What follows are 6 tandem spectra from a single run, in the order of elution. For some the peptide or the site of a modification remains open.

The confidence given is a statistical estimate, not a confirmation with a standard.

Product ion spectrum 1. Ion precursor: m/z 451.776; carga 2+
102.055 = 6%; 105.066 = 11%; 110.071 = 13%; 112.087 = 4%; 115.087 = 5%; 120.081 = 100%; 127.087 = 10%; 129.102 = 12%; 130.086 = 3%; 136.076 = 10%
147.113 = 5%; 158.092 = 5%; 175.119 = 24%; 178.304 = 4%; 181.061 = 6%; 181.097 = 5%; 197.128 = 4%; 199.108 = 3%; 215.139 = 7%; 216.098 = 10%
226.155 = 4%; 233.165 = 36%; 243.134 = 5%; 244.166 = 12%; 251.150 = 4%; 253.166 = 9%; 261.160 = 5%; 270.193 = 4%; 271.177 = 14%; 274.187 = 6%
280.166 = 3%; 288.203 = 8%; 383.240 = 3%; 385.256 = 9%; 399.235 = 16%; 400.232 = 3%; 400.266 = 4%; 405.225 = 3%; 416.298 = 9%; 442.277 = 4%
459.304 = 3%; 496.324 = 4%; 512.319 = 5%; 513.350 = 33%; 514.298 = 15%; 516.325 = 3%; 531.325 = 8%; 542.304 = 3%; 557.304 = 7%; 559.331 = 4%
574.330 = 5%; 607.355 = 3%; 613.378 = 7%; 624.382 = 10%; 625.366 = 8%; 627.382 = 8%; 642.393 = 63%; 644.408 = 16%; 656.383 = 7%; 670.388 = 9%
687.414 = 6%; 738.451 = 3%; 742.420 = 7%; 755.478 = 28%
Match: FLELRPK
Chance of being right: 98%
Peak labels:
y_1	147.113
y_2	244.166
y_3	400.266
y_4	513.350
y_5	642.393
y_6	755.478
b_2	261.160
y_1-H2O	129.102
y_1-NH3	130.086
y_2-H2O	226.155
y_3-NH3	383.240
y_4-NH3	496.324
y_5-H2O	624.382
y_5-NH3	625.366
y_6-NH3	738.451
a_2	233.165
internal-LE-CO	215.139
internal-LE	243.134
internal-LR	270.193
internal-ELR	399.235
internal-LELR	512.319
Imm-E	102.055
Imm-R-NH3	112.087
Imm-F	120.081

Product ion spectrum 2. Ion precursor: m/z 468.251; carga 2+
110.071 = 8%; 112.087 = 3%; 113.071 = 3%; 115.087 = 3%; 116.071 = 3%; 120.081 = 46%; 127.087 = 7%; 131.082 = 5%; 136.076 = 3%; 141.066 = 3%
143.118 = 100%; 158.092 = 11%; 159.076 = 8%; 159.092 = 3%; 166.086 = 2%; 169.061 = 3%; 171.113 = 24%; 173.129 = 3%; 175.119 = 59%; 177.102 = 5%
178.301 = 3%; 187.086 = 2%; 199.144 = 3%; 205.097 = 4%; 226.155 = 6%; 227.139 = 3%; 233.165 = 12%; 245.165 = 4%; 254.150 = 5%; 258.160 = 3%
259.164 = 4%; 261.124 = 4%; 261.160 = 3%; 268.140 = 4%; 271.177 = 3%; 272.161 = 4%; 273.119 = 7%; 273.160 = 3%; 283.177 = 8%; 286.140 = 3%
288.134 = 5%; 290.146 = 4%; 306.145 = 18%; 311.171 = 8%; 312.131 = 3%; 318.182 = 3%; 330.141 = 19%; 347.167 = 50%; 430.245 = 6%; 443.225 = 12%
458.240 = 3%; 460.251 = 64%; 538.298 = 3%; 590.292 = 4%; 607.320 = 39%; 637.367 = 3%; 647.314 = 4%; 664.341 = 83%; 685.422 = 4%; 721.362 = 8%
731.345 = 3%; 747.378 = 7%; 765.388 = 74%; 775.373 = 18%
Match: ISAGFGDLR
Chance of being right: 70%
Other candidates: something unlisted, probability 30%
Peak labels:
y_1	175.119
y_4	460.251
y_5	607.320
y_6	664.341
b_3	272.161
y_1-NH3	158.092
y_2-NH3	271.177
y_4-NH3	443.225
y_5-NH3	590.292
y_6-NH3	647.314
b_3-H2O	254.150
b_4-H2O	311.171
b_5-H2O	458.240
a_2	173.129
internal-SA-CO	131.082
internal-SA-H2O	141.066
internal-SA	159.076
internal-GF-CO	177.102
internal-GF	205.097
internal-GDL	286.140
Imm-R-NH3	112.087
Imm-F	120.081

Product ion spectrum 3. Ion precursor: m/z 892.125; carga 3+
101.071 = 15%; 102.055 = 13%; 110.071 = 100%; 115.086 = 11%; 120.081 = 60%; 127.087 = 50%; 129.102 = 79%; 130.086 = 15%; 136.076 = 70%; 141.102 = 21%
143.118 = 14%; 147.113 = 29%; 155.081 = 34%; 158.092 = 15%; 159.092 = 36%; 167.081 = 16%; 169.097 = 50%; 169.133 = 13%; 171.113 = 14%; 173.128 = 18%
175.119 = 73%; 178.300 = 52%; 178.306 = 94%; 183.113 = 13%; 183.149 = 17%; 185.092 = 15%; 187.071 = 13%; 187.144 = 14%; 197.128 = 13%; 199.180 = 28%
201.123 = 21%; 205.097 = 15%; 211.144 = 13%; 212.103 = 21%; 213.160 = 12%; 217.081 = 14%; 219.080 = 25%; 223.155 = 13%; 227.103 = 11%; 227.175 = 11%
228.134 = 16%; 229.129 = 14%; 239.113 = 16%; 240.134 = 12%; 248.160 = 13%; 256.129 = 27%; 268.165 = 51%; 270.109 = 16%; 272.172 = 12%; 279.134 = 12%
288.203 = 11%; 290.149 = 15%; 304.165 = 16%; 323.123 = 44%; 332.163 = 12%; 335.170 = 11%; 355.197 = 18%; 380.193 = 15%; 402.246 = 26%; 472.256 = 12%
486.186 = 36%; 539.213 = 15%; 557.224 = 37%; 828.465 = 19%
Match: no confident match

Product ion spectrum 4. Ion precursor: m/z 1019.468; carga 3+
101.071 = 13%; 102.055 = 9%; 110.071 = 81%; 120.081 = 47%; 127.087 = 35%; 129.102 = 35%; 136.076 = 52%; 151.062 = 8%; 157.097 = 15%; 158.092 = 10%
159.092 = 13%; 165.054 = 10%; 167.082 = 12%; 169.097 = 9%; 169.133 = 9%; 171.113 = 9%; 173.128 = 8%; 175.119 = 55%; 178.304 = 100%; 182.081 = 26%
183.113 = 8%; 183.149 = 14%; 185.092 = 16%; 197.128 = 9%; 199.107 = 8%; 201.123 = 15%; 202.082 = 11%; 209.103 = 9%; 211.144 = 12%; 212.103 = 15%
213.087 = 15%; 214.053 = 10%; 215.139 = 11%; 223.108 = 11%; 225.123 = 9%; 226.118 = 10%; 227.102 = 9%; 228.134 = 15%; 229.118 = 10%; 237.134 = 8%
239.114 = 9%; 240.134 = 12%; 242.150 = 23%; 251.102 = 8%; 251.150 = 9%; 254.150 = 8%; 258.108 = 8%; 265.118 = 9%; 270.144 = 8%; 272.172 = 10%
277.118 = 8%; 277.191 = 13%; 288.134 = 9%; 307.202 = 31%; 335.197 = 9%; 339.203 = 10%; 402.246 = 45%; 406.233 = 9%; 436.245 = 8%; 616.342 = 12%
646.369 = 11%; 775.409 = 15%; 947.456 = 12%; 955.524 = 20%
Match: none found

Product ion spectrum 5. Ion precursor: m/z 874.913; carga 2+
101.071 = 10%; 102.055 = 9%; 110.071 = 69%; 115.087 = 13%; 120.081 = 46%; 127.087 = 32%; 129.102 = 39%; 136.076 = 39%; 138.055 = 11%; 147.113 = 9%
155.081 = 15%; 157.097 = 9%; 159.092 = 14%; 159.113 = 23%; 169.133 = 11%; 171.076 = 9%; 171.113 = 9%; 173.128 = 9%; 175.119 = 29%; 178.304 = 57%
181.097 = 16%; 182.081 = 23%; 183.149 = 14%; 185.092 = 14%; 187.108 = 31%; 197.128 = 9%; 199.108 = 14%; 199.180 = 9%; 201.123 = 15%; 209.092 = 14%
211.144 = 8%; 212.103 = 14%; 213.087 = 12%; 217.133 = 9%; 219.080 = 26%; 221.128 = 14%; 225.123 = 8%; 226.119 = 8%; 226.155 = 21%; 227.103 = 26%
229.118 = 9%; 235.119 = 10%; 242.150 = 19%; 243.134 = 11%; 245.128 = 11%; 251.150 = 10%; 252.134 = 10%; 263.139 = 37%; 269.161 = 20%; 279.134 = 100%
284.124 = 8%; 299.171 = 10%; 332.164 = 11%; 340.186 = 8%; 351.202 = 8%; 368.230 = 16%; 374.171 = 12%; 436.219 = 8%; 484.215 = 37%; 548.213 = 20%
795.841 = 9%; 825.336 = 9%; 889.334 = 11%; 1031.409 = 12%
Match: none found

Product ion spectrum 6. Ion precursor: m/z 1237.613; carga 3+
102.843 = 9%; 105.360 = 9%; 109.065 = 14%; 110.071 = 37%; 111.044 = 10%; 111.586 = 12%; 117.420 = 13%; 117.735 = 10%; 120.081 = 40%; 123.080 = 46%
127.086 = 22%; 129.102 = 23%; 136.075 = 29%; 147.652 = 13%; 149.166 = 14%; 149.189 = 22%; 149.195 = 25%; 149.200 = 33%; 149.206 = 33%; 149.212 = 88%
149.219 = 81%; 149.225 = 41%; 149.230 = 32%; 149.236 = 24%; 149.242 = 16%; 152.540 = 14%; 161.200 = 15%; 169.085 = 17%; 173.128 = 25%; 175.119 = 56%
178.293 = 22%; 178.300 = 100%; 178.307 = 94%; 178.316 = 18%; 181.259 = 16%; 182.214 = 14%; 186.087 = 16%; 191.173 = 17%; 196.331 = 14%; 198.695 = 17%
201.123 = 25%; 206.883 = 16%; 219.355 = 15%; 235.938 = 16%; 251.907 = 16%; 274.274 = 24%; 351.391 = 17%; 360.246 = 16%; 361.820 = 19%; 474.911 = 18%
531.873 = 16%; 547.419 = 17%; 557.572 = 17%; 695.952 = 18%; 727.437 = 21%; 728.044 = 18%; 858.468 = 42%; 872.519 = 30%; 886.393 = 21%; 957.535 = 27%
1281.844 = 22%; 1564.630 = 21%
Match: unassigned

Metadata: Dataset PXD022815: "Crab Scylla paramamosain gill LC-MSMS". The sample material stems from Scylla paramamosain. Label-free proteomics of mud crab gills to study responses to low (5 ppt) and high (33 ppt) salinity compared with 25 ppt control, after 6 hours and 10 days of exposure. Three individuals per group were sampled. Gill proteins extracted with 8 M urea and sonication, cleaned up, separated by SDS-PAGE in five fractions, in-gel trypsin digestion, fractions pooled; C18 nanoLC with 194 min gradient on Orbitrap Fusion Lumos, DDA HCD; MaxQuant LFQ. The proteins underwent trypsin digestion. Acquired on Orbitrap Fusion Lumos with HCD.